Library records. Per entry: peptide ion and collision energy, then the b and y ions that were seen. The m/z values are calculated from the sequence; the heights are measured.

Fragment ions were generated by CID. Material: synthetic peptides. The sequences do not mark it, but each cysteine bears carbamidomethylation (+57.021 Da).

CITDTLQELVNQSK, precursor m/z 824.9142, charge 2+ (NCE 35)
1502.716 = 774 [b13], 1415.683 = 1538 [b12]
1375.706 = 6416 [y12], 1287.625 = 758 [b11]
1274.659 = 2678 [y11], 1173.582 = 7949 [b10]
1159.632 = 1449 [y10], 1074.514 = 3970 [b9]
1058.584 = 3391 [y9], 961.430 = 2627 [b8]
945.500 = 6128 [y8], 832.387 = 289 [b7]
817.441 = 4570 [y7], 744.899 = 718 [y13^2]
704.328 = 2323 [b6], 688.399 = 4241 [y6]
688.357 = 4241 [y12^2], 591.244 = 839 [b5]
580.320 = 287 [y10^2], 575.315 = 4995 [y5]
490.197 = 883 [b4], 476.246 = 10000 [y4]
473.254 = 67 [y8^2], 409.224 = 439 [y7^2]
375.170 = 1115 [b3], 362.203 = 1041 [y3]
274.122 = 1049 [b2], 234.145 = 309 [y2]

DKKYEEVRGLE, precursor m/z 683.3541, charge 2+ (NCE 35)
1218.648 = 126 [b10], 1122.579 = 2832 [y9]
1105.564 = 86 [b9], 1048.542 = 186 [b8]
994.484 = 10000 [y8], 892.441 = 390 [b7]
831.421 = 4443 [y7], 793.373 = 804 [b6]
702.378 = 1931 [y6], 664.330 = 698 [b5]
625.841 = 9790 [y10^2], 609.828 = 4312 [b10^2]
573.336 = 2308 [y5], 561.793 = 6904 [y9^2]
553.285 = 1013 [b9^2], 535.287 = 984 [b4]
524.775 = 669 [b8^2], 497.746 = 108 [y8^2]
474.267 = 925 [y4], 416.214 = 18 [y7^2]
397.190 = 19 [b6^2], 372.224 = 472 [b3]
318.166 = 43 [y3], 287.171 = 9 [y5^2]
261.145 = 37 [y2], 244.129 = 452 [b2]

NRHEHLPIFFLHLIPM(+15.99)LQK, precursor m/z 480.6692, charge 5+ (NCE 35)
1006.538 = 74 [b16^2], 996.561 = 6 [y16^2]
995.571 = 10 [y8], 933.020 = 3 [b15^2]
863.510 = 31 [y14^2], 858.512 = 60 [y7]
827.952 = 279 [b13^2], 806.968 = 19 [y13^2]
787.396 = 154 [b6], 771.410 = 212 [b12^2]
762.430 = 21 [y18^3], 758.441 = 96 [y12^2]
751.742 = 72 [b18^3], 745.428 = 73 [y6]
710.396 = 63 [y17^3], 709.056 = 61 [b17^3]
702.880 = 992 [b11^2], 701.899 = 2598 [y11^2]
674.312 = 102 [b5], 671.361 = 1489 [b16^3]
664.709 = 146 [y16^3], 646.338 = 292 [b10^2]
632.344 = 932 [y5], 628.365 = 2524 [y10^2]
622.349 = 171 [b15^3], 621.695 = 146 [y15^3]
576.009 = 135 [y14^3], 572.804 = 573 [b9^2]
554.831 = 493 [y9^2], 537.253 = 201 [b4]
535.291 = 396 [y4], 514.609 = 323 [b12^3]
505.963 = 30 [y12^3], 498.289 = 271 [y8^2]
468.269 = 10000 [y11^3], 442.728 = 1594 [b7^2]
431.228 = 174 [b10^3], 429.760 = 132 [y7^2]
419.246 = 331 [y10^3], 408.210 = 367 [b3]
394.202 = 1417 [b6^2], 388.255 = 1670 [y3]
382.205 = 257 [b9^3], 373.217 = 233 [y6^2]
370.223 = 76 [y9^3], 337.660 = 388 [b5^2]
333.182 = 365 [b8^3], 332.528 = 48 [y8^3]
316.675 = 2510 [y5^2], 295.488 = 470 [b7^3]
275.171 = 193 [y2], 271.151 = 45 [b2]
269.130 = 122 [b4^2], 268.149 = 47 [y4^2]
263.137 = 88 [b6^3], 225.442 = 57 [b5^3]
204.609 = 38 [b3^2], 194.631 = 40 [y3^2]
147.113 = 111 [y1], 136.079 = 8 [b2^2]

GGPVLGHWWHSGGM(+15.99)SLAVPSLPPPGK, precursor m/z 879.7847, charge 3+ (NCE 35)
1845.885 = 15 [b18], 1833.932 = 23 [y18]
1746.817 = 40 [b17], 1510.793 = 56 [y16]
1475.664 = 59 [b14], 1423.761 = 317 [y15]
1366.740 = 64 [y14], 1328.628 = 132 [b13]
1309.718 = 52 [y13], 1290.663 = 91 [y25^2]
1271.607 = 194 [b12], 1217.610 = 215 [b24^2]
1214.585 = 148 [b11], 1213.625 = 267 [y23^2]
1164.091 = 401 [y22^2], 1162.683 = 331 [y12]
1127.553 = 791 [b10], 1120.557 = 571 [b22^2]
1107.549 = 1248 [y21^2], 1079.039 = 610 [y20^2]
1075.651 = 682 [y11], 1072.031 = 2708 [b21^2]
1015.489 = 251 [b20^2], 1010.509 = 252 [y19^2]
990.494 = 269 [b9], 971.973 = 408 [b19^2]
962.567 = 1990 [y10], 923.446 = 10000 [b18^2]
917.469 = 410 [y18^2], 891.530 = 1864 [y9]
873.912 = 52 [b17^2], 838.394 = 2676 [b16^2]
824.430 = 797 [y17^2], 804.415 = 771 [b8]
792.461 = 5894 [y8], 781.852 = 764 [b15^2]
738.336 = 834 [b14^2], 712.384 = 223 [y15^2]
695.409 = 52 [y7], 664.818 = 361 [b13^2]
655.363 = 186 [y13^2], 636.307 = 392 [b12^2]
618.336 = 486 [b7], 608.377 = 389 [y6]
607.796 = 352 [b11^2], 581.845 = 107 [y12^2]
564.280 = 116 [b10^2], 538.329 = 49 [y11^2]
495.293 = 2434 [y5], 481.277 = 139 [b6]
446.269 = 67 [y9^2], 424.255 = 262 [b5]
398.240 = 387 [y4], 348.208 = 75 [y7^2]
311.171 = 96 [b4], 301.187 = 198 [y3]

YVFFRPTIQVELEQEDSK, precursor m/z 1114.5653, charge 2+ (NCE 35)
1994.986 = 7192 [b16], 1965.992 = 149 [y16]
1879.959 = 2477 [b15], 1818.923 = 156 [y15]
1750.916 = 2744 [b14], 1671.855 = 596 [y14]
1622.858 = 8799 [b13], 1515.754 = 5474 [y13]
1493.815 = 6060 [b12], 1418.701 = 118 [y12]
1380.731 = 10000 [b11], 1317.653 = 853 [y11]
1251.688 = 5923 [b10], 1204.569 = 1593 [y10]
1152.620 = 3899 [b9], 1076.511 = 2847 [y9]
1041.513 = 1289 [b17^2], 1033.034 = 883 [y17^2]
1024.562 = 4250 [b8], 997.997 = 988 [b16^2]
983.499 = 4580 [y16^2], 977.442 = 3630 [y8]
940.483 = 416 [b15^2], 911.477 = 1177 [b7]
909.965 = 1895 [y15^2], 875.962 = 236 [b14^2]
848.400 = 5166 [y7], 836.431 = 748 [y14^2]
811.932 = 715 [b13^2], 810.430 = 244 [b6]
758.380 = 15 [y13^2], 747.411 = 498 [b12^2]
735.316 = 2668 [y6], 713.377 = 4309 [b5]
690.869 = 223 [b11^2], 659.330 = 78 [y11^2]
626.348 = 315 [b10^2], 606.273 = 1917 [y5]
576.814 = 289 [b9^2], 557.276 = 314 [b4]
478.214 = 1104 [y4], 410.207 = 509 [b3]
349.172 = 754 [y3]

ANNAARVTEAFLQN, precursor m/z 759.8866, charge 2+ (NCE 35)
1386.712 = 89 [b13], 1258.654 = 4973 [b12]
1219.643 = 81 [y11], 1148.606 = 439 [y10]
1145.570 = 10000 [b11], 1077.569 = 364 [y9]
998.501 = 6426 [b10], 927.464 = 3594 [b9]
921.468 = 229 [y8], 822.399 = 967 [y7]
798.422 = 2096 [b8], 724.368 = 235 [y13^2]
721.352 = 1317 [y6], 697.374 = 1255 [b7]
693.860 = 8809 [b13^2], 667.347 = 188 [y12^2]
629.831 = 4028 [b12^2], 610.325 = 126 [y11^2]
598.306 = 547 [b6], 592.309 = 1942 [y5]
573.289 = 3228 [b11^2], 539.288 = 129 [y9^2]
521.272 = 2313 [y4], 499.754 = 290 [b10^2]
464.236 = 16 [b9^2], 442.204 = 211 [b5]
374.203 = 2751 [y3], 371.167 = 146 [b4]
300.130 = 25 [b3], 261.119 = 1149 [y2]

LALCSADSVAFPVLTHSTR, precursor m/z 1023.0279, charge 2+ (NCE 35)
1870.937 = 164 [b18], 1860.927 = 28 [y17]
1769.889 = 121 [b17], 1747.843 = 67 [y16]
1682.857 = 230 [b16], 1587.812 = 452 [y15]
1545.798 = 63 [b15], 1500.781 = 623 [y14]
1444.750 = 128 [b14], 1429.743 = 1066 [y13]
1331.666 = 162 [b13], 1314.716 = 2927 [y12]
1232.598 = 163 [b12], 1227.684 = 2947 [y11]
1135.545 = 802 [b11], 1128.616 = 5044 [y10]
1057.579 = 4780 [y9], 988.477 = 957 [b10]
966.486 = 674 [y18^2], 935.972 = 215 [b18^2]
930.967 = 838 [y17^2], 917.440 = 789 [b9]
910.510 = 10000 [y8], 885.448 = 200 [b17^2]
874.425 = 786 [y16^2], 818.371 = 789 [b8]
813.458 = 396 [y7], 794.410 = 218 [y15^2]
731.339 = 886 [b7], 715.375 = 442 [y13^2]
714.389 = 1508 [y6], 616.312 = 397 [b6]
614.346 = 270 [y11^2], 601.305 = 1340 [y5]
545.275 = 75 [b5], 529.293 = 388 [y9^2]
500.258 = 551 [y4], 458.243 = 211 [b4]
363.199 = 290 [y3], 298.213 = 56 [b3]

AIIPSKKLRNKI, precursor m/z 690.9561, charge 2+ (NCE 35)
1196.784 = 119 [y10], 1121.715 = 138 [b10]
1083.700 = 4070 [y9], 1007.672 = 251 [b9]
986.647 = 319 [y8], 899.615 = 248 [y7]
851.571 = 136 [b8], 771.520 = 1110 [y6]
738.487 = 183 [b7], 655.438 = 325 [y11^2]
643.425 = 687 [y5], 625.409 = 3018 [b11^2]
610.392 = 27 [b6], 598.896 = 2262 [y10^2]
561.361 = 185 [b10^2], 542.353 = 10000 [y9^2]
530.341 = 329 [y4], 504.340 = 73 [b9^2]
493.827 = 173 [y8^2], 482.297 = 40 [b5]
450.311 = 137 [y7^2], 426.289 = 93 [b8^2]
395.265 = 36 [b4], 386.264 = 16 [y6^2]
374.240 = 94 [y3], 298.213 = 193 [b3]
260.197 = 39 [y2]